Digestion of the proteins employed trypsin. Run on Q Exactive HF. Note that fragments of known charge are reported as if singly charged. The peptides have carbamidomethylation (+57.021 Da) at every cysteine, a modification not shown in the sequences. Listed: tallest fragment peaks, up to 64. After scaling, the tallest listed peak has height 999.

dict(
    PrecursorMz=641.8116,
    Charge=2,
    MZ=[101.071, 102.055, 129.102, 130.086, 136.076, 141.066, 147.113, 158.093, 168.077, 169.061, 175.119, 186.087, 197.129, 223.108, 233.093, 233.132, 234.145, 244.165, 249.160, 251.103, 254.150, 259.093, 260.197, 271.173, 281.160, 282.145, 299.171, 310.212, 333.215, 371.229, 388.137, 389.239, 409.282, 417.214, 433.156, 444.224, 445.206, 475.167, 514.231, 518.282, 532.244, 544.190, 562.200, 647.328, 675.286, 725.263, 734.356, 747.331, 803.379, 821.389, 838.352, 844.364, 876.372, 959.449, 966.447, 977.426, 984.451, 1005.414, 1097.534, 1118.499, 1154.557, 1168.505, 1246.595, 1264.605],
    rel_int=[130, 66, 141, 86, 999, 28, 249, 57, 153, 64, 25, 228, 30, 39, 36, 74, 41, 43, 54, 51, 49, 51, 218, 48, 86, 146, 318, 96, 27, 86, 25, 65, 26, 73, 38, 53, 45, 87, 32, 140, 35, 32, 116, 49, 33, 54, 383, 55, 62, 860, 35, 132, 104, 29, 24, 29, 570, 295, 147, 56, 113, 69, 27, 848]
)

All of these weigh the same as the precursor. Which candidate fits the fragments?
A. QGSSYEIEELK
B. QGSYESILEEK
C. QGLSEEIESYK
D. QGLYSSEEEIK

The answer is D. Counting the matched b and y ions gives 7 for A, 5 for B, 6 for C and 12 for D.

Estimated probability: 99%
Peak assignments: 147.11: y1, 260.20: y2, 389.24: y3, 518.28: y4, 647.33: y5, 734.36: y6, 821.39: y7, 984.45: y8, 1097.53: y9, 1154.56: y10, 186.09: b2, 299.17: b3, 129.10: y1-H2O, 130.09: y1-NH3, 371.23: y3-H2O, 803.38: y7-H2O, 966.45: y8-H2O, 168.08: b2-H2O, 169.06: b2-NH3, 281.16: b3-H2O, 282.15: b3-NH3, 444.22: b4-H2O, 445.21: b4-NH3, 532.24: b5-NH3, 747.33: b7-H2O, 876.37: b8-H2O, 1005.41: b9-H2O, 1118.50: b10-H2O, 101.07: a1, 158.09: a2, 271.17: a3, 223.11: int. YS-CO, 233.09: int. YS-H2O, 251.10: int. YS, 259.09: int. EE, 388.14: int. EEE, 433.16: int. SSEE, 475.17: int. SEEE, 102.06: E immonium, 136.08: Y immonium